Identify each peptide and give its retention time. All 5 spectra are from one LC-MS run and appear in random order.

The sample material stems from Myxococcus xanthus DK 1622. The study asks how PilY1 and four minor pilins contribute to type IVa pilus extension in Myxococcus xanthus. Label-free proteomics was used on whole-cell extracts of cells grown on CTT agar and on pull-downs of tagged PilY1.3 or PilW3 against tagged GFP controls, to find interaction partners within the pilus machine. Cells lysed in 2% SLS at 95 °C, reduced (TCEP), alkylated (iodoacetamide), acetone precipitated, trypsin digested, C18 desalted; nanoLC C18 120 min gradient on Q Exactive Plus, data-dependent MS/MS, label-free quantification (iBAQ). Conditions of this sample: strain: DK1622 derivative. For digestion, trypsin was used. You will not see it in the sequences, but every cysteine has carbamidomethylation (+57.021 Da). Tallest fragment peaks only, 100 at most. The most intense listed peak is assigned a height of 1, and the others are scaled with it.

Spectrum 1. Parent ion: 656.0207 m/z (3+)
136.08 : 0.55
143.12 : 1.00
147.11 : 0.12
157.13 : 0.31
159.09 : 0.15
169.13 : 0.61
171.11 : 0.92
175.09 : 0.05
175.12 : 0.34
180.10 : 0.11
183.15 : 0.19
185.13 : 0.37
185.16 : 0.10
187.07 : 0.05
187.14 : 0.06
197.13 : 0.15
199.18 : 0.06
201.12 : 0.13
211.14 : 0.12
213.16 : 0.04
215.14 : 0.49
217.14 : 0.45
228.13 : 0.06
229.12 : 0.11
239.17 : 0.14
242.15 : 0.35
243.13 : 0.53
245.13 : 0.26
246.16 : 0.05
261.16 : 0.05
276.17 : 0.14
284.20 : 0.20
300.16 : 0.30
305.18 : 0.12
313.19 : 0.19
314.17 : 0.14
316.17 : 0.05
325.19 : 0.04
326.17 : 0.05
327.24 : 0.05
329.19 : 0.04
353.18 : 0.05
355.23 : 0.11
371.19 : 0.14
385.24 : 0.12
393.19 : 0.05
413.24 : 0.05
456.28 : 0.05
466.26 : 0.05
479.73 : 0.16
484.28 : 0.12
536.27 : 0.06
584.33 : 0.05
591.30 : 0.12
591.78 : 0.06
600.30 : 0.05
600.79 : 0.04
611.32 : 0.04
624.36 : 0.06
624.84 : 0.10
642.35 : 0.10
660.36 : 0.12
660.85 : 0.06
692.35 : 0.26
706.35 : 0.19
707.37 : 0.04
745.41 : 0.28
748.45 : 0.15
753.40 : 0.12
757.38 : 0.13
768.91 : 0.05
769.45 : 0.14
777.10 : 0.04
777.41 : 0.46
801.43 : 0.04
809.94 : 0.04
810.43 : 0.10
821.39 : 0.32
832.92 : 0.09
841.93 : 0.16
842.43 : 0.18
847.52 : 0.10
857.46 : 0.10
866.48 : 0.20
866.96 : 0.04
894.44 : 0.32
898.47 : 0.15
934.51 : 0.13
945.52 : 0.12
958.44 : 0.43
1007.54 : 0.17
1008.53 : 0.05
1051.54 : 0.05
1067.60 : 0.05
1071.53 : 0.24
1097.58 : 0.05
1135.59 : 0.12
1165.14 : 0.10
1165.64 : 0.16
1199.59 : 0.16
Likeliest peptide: AVLEGIALQIHDLAEAM[+15.9949]R
Probability correct: 99%
Also possible: none found
Assigned peaks: 175.12: y1; 393.19: y3; 706.35: y6; 821.39: y7; 958.44: y8; 479.73: y8²⁺; 1071.53: y9; 536.27: y9²⁺; 1199.59: y10; 600.30: y10²⁺; 692.35: y12²⁺; 777.41: y14²⁺; 841.93: y15²⁺; 898.47: y16²⁺; 171.11: b2; 284.20: b3; 413.24: b4; 642.35: y6-CH4SO; 757.38: y7-CH4SO; 894.44: y8-CH4SO; 1135.59: y10-CH4SO; 591.30: y10-H2O²⁺; 591.78: y10-NH3²⁺; 660.36: y12-CH4SO²⁺; 745.41: y14-CH4SO²⁺; 809.94: y15-CH4SO²⁺; 832.92: y15-H2O²⁺; 143.12: a2; 242.15: internal-GIA; 300.16: internal-LEG; 313.19: internal-ALQ; 314.17: internal-LAE; 355.23: internal-LQI; 371.19: internal-EGIA; 842.43: y15²⁺ isotope
Elution time: 89.7 minutes

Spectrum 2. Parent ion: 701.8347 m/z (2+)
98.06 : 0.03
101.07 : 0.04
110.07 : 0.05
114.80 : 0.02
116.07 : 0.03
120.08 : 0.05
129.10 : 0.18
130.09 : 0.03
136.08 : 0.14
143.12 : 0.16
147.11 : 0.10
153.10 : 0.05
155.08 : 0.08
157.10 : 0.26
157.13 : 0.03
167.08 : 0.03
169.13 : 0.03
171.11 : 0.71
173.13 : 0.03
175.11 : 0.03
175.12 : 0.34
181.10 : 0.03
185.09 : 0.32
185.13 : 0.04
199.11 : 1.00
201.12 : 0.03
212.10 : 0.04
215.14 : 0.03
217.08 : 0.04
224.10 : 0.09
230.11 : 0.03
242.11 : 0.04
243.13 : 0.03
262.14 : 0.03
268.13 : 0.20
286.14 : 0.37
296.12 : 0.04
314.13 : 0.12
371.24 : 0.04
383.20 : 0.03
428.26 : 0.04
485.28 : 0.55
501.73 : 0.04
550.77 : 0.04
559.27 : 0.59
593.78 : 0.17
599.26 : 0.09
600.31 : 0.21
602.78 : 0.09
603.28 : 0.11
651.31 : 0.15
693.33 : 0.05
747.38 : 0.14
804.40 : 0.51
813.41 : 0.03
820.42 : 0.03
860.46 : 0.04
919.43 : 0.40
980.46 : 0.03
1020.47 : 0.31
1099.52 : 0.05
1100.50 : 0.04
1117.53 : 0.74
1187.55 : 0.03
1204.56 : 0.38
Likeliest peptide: TPSPTDGFDGGPVR
Probability correct: 99%
Also possible: none found
Assigned peaks: 175.12: y1; 371.24: y3; 428.26: y4; 485.28: y5; 600.31: y6; 747.38: y7; 804.40: y8; 919.43: y9; 1020.47: y10; 1117.53: y11; 559.27: y11²⁺; 1204.56: y12; 602.78: y12²⁺; 651.31: y13²⁺; 199.11: b2; 286.14: b3; 383.20: b4; 599.26: b6; 501.73: y10-H2O²⁺; 1099.52: y11-H2O; 1100.50: y11-NH3; 593.78: y12-H2O²⁺; 181.10: b2-H2O; 268.13: b3-H2O; 171.11: a2; 155.08: internal-GP; 157.10: internal-PS-CO; 167.08: internal-PS-H2O; 185.09: internal-PS; 212.10: internal-GGP; 217.08: internal-TD; 296.12: internal-PTD-H2O; 314.13: internal-PTD; 120.08: immonium F; 603.28: y12²⁺ isotope
Elution time: 38.0 minutes

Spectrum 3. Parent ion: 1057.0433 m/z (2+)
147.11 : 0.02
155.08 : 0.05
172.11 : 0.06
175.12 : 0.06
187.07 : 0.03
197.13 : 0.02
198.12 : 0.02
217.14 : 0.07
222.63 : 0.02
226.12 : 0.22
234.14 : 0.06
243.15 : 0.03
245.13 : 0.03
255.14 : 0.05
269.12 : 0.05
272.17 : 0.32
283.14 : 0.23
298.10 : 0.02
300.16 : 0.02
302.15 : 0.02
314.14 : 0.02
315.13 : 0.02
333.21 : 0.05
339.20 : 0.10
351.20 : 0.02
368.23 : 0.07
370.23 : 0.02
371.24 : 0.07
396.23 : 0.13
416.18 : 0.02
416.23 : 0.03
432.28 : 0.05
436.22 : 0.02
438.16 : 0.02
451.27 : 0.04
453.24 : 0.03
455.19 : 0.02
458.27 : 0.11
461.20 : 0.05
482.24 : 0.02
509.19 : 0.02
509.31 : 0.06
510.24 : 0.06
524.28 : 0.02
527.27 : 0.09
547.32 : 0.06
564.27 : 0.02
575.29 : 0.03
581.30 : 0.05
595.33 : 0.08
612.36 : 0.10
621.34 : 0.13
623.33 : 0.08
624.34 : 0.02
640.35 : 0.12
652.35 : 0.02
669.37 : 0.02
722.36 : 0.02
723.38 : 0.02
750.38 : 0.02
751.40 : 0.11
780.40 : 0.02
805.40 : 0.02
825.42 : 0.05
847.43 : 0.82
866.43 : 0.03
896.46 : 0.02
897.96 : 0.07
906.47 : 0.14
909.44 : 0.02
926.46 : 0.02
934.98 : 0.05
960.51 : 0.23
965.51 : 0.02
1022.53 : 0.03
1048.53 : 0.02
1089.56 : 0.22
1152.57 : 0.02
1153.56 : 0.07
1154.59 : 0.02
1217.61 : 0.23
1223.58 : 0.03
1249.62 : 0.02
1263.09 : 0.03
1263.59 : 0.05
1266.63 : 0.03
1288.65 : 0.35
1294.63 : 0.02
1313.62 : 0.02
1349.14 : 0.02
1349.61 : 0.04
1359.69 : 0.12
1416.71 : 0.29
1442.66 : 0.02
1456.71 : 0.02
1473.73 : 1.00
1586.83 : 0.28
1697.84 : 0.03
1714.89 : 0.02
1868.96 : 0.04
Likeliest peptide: MLGPQLGGAAQELPEYSVPR
Probability correct: 99%
Also possible: none found
Assigned peaks: 175.12: y1; 272.17: y2; 371.24: y3; 458.27: y4; 621.34: y5; 750.38: y6; 847.43: y7; 960.51: y8; 1089.56: y9; 1217.61: y10; 1288.65: y11; 1359.69: y12; 1416.71: y13; 1473.73: y14; 1586.83: y15; 906.47: y17²⁺; 1868.96: y18; 934.98: y18²⁺; 245.13: b2; 302.15: b3; 527.27: b5; 640.35: b6; 825.42: b9; 896.46: b10; 1153.56: b12; 255.14: y2-NH3; 1456.71: y14-NH3; 1697.84: y16-NH3; 897.96: y17-NH3²⁺; 926.46: y18-NH3²⁺; 510.24: b5-NH3; 623.33: b6-NH3; 1249.62: b13-NH3; 217.14: a2; 1048.53: prec-NH3²⁺; 155.08: internal-GP; 197.13: internal-VP; 198.12: internal-PQ-CO; 226.12: internal-PQ; 283.14: internal-GPQ; 339.20: internal-PQL; 396.23: internal-LGPQ; 453.24: internal-PQLGG; 524.28: internal-PQLGGA
Elution time: 74.7 minutes

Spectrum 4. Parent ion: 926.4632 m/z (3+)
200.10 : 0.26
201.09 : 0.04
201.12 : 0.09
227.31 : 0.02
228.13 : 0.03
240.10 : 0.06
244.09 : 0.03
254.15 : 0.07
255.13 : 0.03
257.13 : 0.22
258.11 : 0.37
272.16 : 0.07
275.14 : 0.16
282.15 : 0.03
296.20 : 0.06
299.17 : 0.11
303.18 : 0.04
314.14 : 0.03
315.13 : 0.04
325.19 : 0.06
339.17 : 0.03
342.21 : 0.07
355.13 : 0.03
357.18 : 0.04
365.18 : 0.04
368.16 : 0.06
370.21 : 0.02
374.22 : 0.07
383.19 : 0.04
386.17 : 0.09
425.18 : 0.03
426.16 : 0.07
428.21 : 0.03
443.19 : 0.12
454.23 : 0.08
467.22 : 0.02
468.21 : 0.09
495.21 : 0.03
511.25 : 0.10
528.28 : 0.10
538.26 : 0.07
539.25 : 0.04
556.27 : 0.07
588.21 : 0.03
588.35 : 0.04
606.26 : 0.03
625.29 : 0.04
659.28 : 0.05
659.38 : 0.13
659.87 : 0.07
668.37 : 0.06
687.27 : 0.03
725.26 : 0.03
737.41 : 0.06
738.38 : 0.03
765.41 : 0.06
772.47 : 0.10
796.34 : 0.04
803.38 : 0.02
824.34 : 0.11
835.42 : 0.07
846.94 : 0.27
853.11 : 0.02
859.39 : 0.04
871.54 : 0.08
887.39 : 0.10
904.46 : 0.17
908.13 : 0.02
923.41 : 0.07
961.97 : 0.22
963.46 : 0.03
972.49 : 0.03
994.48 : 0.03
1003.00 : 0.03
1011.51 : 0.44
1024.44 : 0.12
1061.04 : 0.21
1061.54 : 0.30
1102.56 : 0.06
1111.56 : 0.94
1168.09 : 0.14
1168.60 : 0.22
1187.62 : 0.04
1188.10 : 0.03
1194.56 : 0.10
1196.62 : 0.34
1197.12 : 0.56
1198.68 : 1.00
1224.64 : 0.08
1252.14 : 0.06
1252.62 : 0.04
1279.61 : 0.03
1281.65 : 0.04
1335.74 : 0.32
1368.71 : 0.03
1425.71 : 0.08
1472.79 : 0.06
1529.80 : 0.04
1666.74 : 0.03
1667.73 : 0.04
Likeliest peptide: GEAQGITVVDDYGHHPTEVLATLAGAR
Probability correct: 99%
Also possible: none found
Assigned peaks: 303.18: y3; 374.22: y4; 588.35: y6; 659.38: y7; 772.47: y8; 871.54: y9; 1198.68: y12; 1335.74: y13; 668.37: y13²⁺; 1472.79: y14; 1529.80: y15; 765.41: y15²⁺; 846.94: y16²⁺; 904.46: y17²⁺; 961.97: y18²⁺; 1011.51: y19²⁺; 1061.04: y20²⁺; 1111.56: y21²⁺; 1168.09: y22²⁺; 1196.62: y23²⁺; 258.11: b3; 386.17: b4; 443.19: b5; 556.27: b6; 659.87: y13-NH3²⁺; 1003.00: y19-NH3²⁺; 1102.56: y21-H2O²⁺; 1187.62: y23-H2O²⁺; 1188.10: y23-NH3²⁺; 1252.14: y24-NH3²⁺; 240.10: b3-H2O; 368.16: b4-H2O; 425.18: b5-H2O; 426.16: b5-NH3; 538.26: b6-H2O; 539.25: b6-NH3; 738.38: b8-H2O; 528.28: a6; 200.10: internal-AQ; 201.09: internal-EA; 201.12: internal-TV; 254.15: internal-GIT-H2O; 257.13: internal-AQG; 272.16: internal-GIT; 299.17: internal-QGI; 370.21: internal-AQGI; 495.21: internal-YGHH; 1061.54: y20²⁺ isotope; 1168.60: y22²⁺ isotope; 1197.12: y23²⁺ isotope
Elution time: 76.4 minutes

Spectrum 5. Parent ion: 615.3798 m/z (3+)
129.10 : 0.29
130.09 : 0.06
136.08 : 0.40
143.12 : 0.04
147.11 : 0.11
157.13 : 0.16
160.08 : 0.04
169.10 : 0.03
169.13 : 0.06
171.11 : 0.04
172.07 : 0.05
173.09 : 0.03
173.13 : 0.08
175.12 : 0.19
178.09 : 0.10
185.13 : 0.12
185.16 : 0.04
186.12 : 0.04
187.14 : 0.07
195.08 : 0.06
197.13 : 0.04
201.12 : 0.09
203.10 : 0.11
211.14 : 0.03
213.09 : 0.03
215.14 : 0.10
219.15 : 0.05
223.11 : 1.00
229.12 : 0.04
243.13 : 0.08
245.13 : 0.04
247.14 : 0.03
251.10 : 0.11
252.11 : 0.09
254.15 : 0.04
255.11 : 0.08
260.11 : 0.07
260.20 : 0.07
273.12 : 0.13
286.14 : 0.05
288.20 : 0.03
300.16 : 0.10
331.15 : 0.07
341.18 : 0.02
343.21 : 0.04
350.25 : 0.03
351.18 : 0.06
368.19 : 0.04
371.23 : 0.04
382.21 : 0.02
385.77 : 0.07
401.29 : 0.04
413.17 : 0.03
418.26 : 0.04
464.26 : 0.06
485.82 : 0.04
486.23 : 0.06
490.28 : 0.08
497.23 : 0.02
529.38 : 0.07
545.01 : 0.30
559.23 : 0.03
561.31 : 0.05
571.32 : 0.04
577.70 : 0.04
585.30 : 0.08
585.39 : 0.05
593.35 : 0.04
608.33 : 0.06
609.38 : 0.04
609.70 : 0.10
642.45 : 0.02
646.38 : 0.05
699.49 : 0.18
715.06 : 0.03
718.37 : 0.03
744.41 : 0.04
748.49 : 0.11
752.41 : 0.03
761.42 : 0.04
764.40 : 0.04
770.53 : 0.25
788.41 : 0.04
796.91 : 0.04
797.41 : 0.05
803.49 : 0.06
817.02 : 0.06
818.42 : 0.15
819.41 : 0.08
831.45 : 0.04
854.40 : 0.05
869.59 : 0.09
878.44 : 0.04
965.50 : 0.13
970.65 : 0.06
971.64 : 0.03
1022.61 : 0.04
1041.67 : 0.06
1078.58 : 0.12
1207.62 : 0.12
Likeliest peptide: NPHNVLKATVAGLKLLR
Probability correct: 99%
Also possible: none found
Assigned peaks: 175.12: y1; 288.20: y2; 401.29: y3; 529.38: y4; 699.49: y6; 350.25: y6²⁺; 770.53: y7; 385.77: y7²⁺; 869.59: y8; 970.65: y9; 485.82: y9²⁺; 1041.67: y10; 585.39: y11²⁺; 748.49: y14²⁺; 817.02: y15²⁺; 545.01: y15³⁺; 195.08: b2-NH3; 331.15: b3-H2O; 609.38: prec-H2O³⁺; 609.70: prec-NH3³⁺
Elution time: 59.9 minutes